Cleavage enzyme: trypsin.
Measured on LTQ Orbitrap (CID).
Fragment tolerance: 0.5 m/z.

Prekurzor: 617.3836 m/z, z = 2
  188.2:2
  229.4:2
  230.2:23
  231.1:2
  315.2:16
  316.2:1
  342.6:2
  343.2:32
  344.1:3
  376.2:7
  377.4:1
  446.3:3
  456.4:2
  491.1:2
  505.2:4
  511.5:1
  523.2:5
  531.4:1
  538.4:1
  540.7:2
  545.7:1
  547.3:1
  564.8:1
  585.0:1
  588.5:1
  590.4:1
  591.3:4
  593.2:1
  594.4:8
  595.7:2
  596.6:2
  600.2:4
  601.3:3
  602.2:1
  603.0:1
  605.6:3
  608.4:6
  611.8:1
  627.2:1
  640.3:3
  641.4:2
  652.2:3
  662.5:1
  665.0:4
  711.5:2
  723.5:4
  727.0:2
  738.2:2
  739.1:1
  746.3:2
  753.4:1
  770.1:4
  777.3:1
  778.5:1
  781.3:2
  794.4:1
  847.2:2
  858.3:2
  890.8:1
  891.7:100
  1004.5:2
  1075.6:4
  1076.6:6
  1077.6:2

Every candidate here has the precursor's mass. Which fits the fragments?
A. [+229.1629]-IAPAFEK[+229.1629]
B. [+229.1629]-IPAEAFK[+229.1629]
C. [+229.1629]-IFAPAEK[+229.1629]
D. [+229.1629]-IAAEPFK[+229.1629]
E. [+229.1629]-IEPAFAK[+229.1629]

B fits best. Matched b and y fragment ions: 9 for A, 12 for B, 6 for C, 7 for D and 8 for E.

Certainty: almost certain
Peak assignments:
315.2,a1
343.2,b1
376.2,y1
377.4,y1 13C
446.3,y6++
505.2,y2-H2O
523.2,y2
594.4,y3
608.4,p-H2O++
640.3,b4
641.4,b4 13C
723.5,y4
891.7,y6